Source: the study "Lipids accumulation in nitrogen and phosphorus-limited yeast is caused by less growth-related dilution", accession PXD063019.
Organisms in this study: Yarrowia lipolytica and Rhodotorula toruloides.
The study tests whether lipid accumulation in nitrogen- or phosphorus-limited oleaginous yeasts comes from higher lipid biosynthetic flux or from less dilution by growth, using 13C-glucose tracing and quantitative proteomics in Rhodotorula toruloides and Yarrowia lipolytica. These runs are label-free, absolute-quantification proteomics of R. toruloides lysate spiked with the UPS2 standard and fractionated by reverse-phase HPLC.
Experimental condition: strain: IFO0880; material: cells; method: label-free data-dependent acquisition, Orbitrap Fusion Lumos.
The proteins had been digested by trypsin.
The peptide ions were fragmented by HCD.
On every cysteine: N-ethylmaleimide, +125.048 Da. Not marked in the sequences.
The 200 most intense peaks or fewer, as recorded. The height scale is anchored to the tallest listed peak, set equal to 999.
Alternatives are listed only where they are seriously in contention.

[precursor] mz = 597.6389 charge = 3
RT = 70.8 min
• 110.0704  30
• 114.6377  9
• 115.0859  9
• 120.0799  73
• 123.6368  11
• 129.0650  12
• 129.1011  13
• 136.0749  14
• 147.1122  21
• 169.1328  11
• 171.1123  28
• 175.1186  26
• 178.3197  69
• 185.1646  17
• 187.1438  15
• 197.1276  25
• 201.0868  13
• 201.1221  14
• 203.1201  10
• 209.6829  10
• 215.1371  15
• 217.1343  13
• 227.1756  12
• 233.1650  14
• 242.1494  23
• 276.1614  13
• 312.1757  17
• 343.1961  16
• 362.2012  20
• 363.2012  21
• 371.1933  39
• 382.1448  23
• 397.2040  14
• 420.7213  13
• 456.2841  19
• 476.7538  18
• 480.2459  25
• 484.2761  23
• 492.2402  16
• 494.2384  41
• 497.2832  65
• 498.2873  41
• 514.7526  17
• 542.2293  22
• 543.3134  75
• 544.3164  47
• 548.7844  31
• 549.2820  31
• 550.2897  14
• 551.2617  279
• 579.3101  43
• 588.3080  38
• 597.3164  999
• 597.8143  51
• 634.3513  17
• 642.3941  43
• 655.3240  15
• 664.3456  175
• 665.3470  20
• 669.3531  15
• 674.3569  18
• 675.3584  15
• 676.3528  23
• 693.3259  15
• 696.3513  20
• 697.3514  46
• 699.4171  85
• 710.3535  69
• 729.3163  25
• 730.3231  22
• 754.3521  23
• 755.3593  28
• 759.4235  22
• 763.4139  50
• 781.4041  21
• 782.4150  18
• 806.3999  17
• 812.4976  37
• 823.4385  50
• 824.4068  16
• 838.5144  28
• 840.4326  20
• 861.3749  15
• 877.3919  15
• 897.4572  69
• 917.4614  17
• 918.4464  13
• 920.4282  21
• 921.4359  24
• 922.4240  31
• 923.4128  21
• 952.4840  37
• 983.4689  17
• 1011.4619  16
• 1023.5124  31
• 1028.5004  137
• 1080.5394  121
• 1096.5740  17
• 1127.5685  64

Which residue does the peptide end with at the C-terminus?
Arginine, R.

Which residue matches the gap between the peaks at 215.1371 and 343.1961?
The step is 128.0590; glutamine (Q) has residue mass 128.0586 and matches it.

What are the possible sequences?
TLQHVNFGMVLGMSTR, probability 99%

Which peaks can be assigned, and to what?
y_1+ at 175.1186, y_2+ at 276.1614, y_3+ at 363.2012, y_4+ at 494.2384, y_5+ at 551.2617, y_6+ at 664.3456, y_7+ at 763.4139, b_2+ at 215.1371, b_3+ at 343.1961, b_7+ at 840.4326, b_7++ at 420.7213, b_8+ at 897.4572, b_9+ at 1028.5004, b_9++ at 514.7526, b_10+ at 1127.5685, y_10-H2O+ at 1080.5394, b_2-H2O+ at 197.1276, b_9-NH3+ at 1011.4619, a_2+ at 187.1438, internal-LG at 171.1123, internal-LQ at 242.1494, imm H at 110.0704, imm F at 120.0799, y_6+ isotope at 665.3470

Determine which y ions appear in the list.
y1, y2, y3, y4, y5, y6 and y7.